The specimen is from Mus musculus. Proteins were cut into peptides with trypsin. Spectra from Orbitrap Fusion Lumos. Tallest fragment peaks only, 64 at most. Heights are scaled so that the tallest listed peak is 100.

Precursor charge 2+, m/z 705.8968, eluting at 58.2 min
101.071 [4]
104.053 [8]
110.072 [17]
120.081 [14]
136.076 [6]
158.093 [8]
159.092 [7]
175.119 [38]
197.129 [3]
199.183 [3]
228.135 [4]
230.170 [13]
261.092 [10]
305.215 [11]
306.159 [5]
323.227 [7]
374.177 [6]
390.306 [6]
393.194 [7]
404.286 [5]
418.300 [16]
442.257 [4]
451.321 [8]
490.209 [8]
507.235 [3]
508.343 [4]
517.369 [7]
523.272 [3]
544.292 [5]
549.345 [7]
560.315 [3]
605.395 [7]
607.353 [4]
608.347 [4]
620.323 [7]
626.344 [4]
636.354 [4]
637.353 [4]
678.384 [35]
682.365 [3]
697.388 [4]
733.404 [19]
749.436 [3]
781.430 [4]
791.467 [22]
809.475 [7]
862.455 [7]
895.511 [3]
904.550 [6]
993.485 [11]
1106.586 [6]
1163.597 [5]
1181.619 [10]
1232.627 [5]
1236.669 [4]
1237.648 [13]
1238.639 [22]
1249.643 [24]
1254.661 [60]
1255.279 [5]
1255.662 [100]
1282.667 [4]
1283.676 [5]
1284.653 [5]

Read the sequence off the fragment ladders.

Precursor m/z 705.8968, charge 2+, neutral mass 1409.779 Da.

Take water plus a proton (19.018) as the start and read the y series from the C-terminus:
y1 175.119: +156.101 = R
y2 306.159: +131.040 = M
y3 393.194: +87.035 = S
y4 507.235: +114.041 = N
y5 620.323: +113.088 = L/I
y6 733.404: +113.081 = L/I
y7 862.455: +129.051 = E
y8 993.485: +131.030 = M
From the end of the y ladder to the whole peptide (MH+): 417.30 = L/I with the terminal +304.21

The b series is read from the N-terminus and starts from a proton (1.007):
b1 418.300: +417.293 = L/I with the terminal +304.21
b2 549.345: +131.045 = M
b3 678.384: +129.039 = E
b4 791.467: +113.083 = L/I
b5 904.550: +113.083 = L/I
b? 1236.669: +332.119 = an unread stretch
Gap from the last b ion to MH+ - H2O: 156.11 = R

Spectrum assigned to [TMTpro]-LMEILNSMR (calc. 1409.770 Da). Telling L from I takes more than these masses.

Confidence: 99%
Assignments:
ion	m/z
y1	175.119
b3	678.384
b4	791.467
y6	733.404
b1	418.300
y8	993.485
cleaved tag	305.215
y1-NH3	158.093
y4-NH3	490.209
imm. M	104.053
y7	862.455
b2	549.345
y3	393.194
y5	620.323
MEI internal	374.177
b5	904.550
a1	390.306
y2	306.159
p-NH3++	697.388
b8	1236.669
y4	507.235